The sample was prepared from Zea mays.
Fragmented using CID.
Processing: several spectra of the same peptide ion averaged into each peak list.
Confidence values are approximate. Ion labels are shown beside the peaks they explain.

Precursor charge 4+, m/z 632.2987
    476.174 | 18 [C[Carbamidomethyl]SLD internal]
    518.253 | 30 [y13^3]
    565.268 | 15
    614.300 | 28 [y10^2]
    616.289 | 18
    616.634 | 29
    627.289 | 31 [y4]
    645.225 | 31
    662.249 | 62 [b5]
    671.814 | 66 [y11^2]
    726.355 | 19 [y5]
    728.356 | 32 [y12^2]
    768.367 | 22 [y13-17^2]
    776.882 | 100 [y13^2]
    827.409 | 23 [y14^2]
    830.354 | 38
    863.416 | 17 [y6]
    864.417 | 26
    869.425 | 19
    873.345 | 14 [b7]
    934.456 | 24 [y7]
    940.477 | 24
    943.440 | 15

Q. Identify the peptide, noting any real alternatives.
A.
* WC[Carbamidomethyl]SLDPNTPLDVGHAHVWHER [99%]

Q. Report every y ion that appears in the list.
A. y4, y5, y6, y7, y10, y11, y12, y13 and y14.

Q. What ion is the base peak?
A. The peak at m/z 776.882 is assigned to y13^2, which represents the last 13 residues (PLDVGHAHVWHER), charge 2+.

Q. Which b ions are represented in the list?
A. b5 and b7.